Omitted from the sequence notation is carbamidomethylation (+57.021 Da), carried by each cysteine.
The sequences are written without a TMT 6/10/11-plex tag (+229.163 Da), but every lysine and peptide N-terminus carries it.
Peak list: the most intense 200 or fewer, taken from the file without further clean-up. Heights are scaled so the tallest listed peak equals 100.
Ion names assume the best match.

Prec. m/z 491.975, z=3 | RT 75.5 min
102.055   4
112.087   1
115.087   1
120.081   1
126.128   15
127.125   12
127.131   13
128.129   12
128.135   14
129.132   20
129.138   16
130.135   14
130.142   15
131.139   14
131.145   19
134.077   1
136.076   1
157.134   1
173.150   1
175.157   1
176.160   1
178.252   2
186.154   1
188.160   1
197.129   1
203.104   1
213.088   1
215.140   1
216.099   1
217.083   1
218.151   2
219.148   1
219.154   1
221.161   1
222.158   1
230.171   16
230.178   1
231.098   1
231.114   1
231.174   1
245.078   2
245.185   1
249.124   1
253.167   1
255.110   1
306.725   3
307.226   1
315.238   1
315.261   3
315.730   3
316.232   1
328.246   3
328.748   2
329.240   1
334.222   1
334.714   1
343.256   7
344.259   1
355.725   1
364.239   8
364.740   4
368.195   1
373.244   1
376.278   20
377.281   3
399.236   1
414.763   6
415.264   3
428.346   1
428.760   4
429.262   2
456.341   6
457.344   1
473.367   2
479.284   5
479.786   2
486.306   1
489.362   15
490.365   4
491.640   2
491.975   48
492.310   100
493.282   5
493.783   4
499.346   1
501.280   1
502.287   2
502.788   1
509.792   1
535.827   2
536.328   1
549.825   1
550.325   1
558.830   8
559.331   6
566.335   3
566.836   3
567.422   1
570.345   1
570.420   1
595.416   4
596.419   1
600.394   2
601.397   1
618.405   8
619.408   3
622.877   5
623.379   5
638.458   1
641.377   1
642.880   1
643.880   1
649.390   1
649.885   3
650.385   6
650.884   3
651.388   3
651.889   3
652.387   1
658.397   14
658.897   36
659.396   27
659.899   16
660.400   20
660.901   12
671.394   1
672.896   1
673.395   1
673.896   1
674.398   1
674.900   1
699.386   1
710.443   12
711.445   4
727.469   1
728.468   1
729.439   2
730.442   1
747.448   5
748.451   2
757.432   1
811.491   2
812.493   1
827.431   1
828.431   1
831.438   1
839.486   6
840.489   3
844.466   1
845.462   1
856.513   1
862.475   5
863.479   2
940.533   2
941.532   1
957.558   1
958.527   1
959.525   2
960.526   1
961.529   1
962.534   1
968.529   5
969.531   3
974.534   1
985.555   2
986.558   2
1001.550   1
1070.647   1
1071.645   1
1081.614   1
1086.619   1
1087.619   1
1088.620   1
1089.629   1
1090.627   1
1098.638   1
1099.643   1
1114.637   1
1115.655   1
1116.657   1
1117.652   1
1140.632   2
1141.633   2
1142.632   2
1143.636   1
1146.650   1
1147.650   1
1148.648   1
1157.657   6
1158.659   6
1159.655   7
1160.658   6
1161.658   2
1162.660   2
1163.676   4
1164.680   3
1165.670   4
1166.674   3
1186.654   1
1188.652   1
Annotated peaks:
491.98: parent+++
129.13: reporter
376.28: y1
131.15: reporter
230.17: whole tag
129.14: reporter
130.14: reporter
489.36: y2
126.13: reporter
128.14: reporter
131.14: reporter
130.14: reporter
127.13: reporter
128.13: reporter
710.44: b4-NH3
127.13: reporter
618.41: y3
364.24: b4++
343.26: b1
839.49: b5-NH3
456.34: b2
747.45: y4
968.53: b6-NH3
862.48: y5
711.45: b4-NH3 isotope
595.42: b3-NH3
490.37: y2 isotope
102.06: immonium E
428.76: b5++
364.74: b4++ isotope
840.49: b5-NH3 isotope
377.28: y1 isotope
969.53: b6-NH3 isotope
566.84: y7++ isotope
306.73: b3++
566.34: y7++
619.41: y3 isotope
315.26: a1
600.39: y3-H2O
985.56: b6
863.48: y5 isotope
429.26: b5++ isotope
748.45: y4 isotope
986.56: b6 isotope
729.44: y4-H2O
457.34: b2 isotope
1098.64: b7
1001.55: y6-NH3
727.47: b4
1099.64: b7 isotope
596.42: b3-NH3 isotope
307.23: b3++ isotope
844.47: y5-H2O
344.26: b1 isotope
550.33: b7++ isotope
112.09: immonium R-NH3
549.83: b7++
501.28: y6-NH3++
355.73: b4-NH3++
856.51: b5
1070.65: a7
601.40: y3-H2O isotope
730.44: y4-H2O isotope
957.56: a6
428.35: a2
728.47: b4 isotope
1114.64: y7-NH3
845.46: y5-H2O isotope
245.19: y2++
509.79: y6++
1081.61: b7-NH3
Sequences that fit:
- LLRDEELK | 0.99
Formula: C60[13C]8H118N14[15N]2O19
Matched intensity: 48%
Protein: Methyl-accepting chemotaxis sensory transducer (Dhaf_4040, B8FT34)
Taxon: Desulfitobacterium hafniense
Precursor neutral mass: 1472.903 Da

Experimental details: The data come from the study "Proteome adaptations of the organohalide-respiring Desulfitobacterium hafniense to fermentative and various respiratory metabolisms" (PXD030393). The material is from Desulfitobacterium hafniense DCB-2. Recorded for this sample: strain: DCB-2; material: cells; extract: OFF-Gel peptide fraction; fraction: 03. The proteins underwent trypsin digestion. Acquisition details: instrument Orbitrap Fusion Lumos, fragmentation HCD.